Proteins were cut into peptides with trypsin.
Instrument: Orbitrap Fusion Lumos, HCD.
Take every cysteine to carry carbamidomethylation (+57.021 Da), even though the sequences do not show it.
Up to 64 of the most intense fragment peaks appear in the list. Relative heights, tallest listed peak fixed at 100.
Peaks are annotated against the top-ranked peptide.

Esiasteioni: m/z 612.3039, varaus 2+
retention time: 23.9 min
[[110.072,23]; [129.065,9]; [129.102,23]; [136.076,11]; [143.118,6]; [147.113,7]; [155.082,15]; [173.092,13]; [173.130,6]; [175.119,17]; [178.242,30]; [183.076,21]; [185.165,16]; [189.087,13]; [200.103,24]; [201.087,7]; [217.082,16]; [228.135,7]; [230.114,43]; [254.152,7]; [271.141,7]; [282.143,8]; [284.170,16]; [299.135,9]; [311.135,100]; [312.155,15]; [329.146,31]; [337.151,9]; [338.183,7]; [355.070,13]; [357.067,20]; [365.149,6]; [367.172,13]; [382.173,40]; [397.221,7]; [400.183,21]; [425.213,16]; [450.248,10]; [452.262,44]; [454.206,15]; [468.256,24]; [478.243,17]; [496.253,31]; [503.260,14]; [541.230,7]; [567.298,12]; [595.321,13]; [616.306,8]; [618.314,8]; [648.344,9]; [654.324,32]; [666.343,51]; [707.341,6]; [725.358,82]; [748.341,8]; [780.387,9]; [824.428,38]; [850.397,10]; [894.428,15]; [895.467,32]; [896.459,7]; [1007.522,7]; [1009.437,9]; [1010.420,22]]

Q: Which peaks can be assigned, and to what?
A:
230.114 → y2 +PN
367.172 → y3 +H
454.206 → y4 +S
654.324 → y6 +SL
725.358 → y7 +A
824.428 → y8 +V
895.467 → y9 +A
201.087 → b2 +EA
329.146 → b3 +Q
400.183 → b4 +A
707.341 → y7-H2O
503.260 → y10-H2O++
183.076 → b2-H2O
311.135 → b3-H2O
382.173 → b4-H2O
173.092 → a2
200.103 → internal AQ
271.141 → internal AQA
338.183 → internal LSH
425.213 → internal SLSH
110.072 → imm. H

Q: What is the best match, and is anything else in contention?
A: EAQAVASLSHPN
ID confidence: firm
Runners-up: none in contention

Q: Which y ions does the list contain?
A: y2, y3, y4, y6, y7, y8 and y9.

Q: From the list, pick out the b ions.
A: b2, b3 and b4.

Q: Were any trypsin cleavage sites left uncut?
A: Zero missed sites.

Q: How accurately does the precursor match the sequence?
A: The m/z calculates to 612.3044, so the error is -0.8 ppm.